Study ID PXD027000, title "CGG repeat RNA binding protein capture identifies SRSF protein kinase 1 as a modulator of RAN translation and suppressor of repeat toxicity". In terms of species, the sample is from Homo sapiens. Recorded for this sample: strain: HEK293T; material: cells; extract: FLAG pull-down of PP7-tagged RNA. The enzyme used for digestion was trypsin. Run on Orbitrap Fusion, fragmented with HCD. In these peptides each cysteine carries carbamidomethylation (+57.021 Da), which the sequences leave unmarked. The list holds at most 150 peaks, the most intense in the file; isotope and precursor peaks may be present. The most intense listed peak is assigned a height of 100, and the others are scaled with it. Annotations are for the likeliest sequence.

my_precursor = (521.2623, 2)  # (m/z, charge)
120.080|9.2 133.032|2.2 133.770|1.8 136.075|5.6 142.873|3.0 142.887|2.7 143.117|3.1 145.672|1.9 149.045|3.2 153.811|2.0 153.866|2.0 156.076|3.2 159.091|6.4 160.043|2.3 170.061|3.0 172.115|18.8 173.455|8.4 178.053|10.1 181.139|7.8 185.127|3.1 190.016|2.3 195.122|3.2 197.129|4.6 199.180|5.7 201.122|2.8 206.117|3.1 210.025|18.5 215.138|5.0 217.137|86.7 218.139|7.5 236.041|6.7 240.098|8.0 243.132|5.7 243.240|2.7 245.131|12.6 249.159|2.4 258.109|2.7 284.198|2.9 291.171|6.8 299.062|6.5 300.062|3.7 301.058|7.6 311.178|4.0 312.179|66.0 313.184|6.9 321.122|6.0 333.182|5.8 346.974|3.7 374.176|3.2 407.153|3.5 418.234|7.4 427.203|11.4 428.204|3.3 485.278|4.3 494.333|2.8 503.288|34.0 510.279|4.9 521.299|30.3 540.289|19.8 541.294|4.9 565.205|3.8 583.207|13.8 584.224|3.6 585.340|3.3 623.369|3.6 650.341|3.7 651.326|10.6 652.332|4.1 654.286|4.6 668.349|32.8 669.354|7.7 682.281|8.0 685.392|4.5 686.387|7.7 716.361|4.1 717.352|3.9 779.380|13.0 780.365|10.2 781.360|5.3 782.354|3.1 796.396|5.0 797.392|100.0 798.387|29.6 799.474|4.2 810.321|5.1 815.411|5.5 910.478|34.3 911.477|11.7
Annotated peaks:
mz,ion
181.14,y1+
312.18,y2+
427.20,y3+
540.29,y4+
668.35,y5+
797.39,y6+
910.48,y7+
245.13,b2+
374.18,b3+
650.34,y5-H2O+
651.33,y5-NH3+
779.38,y6-H2O+
780.37,y6-NH3+
217.14,a2+
215.14,internal-LE-CO
240.10,internal-EQ-H2O
243.13,internal-LE
258.11,internal-EQ
218.14,a2+ M+1
313.18,y2+ M+1
428.20,y3+ M+1
541.29,y4+ M+1
652.33,y5-NH3+ M+1
669.35,y5+ M+1
911.48,y7+ M+1
Hits:
#1 MLEQLDMR[Label:13C(6)]	0.99
Modifications: a heavy SILAC label on R8
Mass error: +1.0 ppm
Precursor neutral mass: 1040.510 Da